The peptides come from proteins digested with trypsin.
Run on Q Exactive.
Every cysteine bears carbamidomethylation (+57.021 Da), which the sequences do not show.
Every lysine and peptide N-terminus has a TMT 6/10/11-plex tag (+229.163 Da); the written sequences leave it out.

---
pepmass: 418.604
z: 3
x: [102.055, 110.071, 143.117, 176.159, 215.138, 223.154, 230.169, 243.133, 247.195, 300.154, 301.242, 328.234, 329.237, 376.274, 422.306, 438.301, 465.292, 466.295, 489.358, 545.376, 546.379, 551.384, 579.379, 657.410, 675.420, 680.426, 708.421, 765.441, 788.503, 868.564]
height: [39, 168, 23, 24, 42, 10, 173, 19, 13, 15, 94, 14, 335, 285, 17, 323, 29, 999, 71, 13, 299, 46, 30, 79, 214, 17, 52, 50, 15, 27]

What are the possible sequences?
{"VHIEGLK": "99%"}

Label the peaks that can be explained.
376.274 -> y1 +K, 489.358 -> y2 +L, 546.379 -> y3 +G, 675.420 -> y4 +E, 788.503 -> y5 +I, 329.237 -> b1 +V, 466.295 -> b2 +H, 579.379 -> b3 +I, 708.421 -> b4 +E, 765.441 -> b5 +G, 657.410 -> y4-H2O, 301.242 -> a1, 438.301 -> a2, 551.384 -> a3, 680.426 -> a4, 215.138 -> IE-CO internal, 243.133 -> IE internal, 300.154 -> IEG internal, 102.055 -> immonium E, 110.071 -> immonium H, 230.169 -> intact tag

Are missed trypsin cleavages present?
No missed sites.

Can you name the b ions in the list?
b1, b2, b3, b4 and b5.